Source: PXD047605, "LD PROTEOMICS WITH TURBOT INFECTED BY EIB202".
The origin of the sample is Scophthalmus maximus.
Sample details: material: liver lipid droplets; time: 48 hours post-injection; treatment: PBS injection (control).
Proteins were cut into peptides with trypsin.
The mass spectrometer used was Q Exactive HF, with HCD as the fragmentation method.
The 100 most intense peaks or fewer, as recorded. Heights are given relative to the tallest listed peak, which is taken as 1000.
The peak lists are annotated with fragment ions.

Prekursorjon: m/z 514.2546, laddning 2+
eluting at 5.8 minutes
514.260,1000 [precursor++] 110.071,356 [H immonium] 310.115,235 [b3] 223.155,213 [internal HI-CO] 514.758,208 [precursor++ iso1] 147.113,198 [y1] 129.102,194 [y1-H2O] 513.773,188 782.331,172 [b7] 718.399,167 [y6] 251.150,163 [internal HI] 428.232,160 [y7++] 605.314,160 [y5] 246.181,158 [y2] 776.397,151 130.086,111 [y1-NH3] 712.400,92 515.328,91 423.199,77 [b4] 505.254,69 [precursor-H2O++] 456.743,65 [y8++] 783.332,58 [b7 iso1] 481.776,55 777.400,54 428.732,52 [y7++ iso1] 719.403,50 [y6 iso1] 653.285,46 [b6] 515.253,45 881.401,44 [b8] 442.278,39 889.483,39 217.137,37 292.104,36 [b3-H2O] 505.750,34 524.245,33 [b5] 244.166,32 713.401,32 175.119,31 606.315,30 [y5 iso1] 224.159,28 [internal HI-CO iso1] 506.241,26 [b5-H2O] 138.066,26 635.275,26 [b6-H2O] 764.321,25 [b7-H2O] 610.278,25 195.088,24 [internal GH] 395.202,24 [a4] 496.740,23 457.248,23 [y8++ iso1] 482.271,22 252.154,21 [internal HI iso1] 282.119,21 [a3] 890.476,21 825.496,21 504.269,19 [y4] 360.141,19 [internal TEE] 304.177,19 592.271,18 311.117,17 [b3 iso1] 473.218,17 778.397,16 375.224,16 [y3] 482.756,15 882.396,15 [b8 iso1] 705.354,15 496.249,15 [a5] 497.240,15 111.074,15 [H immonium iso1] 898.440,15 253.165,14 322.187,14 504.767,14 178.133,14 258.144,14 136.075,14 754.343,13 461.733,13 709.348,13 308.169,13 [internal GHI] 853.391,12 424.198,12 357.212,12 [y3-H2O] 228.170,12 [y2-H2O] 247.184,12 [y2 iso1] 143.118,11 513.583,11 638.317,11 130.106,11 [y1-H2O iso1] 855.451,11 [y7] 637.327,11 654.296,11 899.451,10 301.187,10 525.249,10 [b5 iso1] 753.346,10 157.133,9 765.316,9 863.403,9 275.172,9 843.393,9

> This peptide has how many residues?
The peptide is 9 residues long.

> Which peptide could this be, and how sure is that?
DGHITEEVK
Confidence in the match: 0.99

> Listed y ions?
y1, y2, y3, y4, y5, y6, y7 and y8.

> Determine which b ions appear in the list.
b3, b4, b5, b6, b7 and b8.

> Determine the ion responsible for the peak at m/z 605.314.
m/z 605.314 corresponds to y5, i.e. the last 5 residues (TEEVK), charge 1+.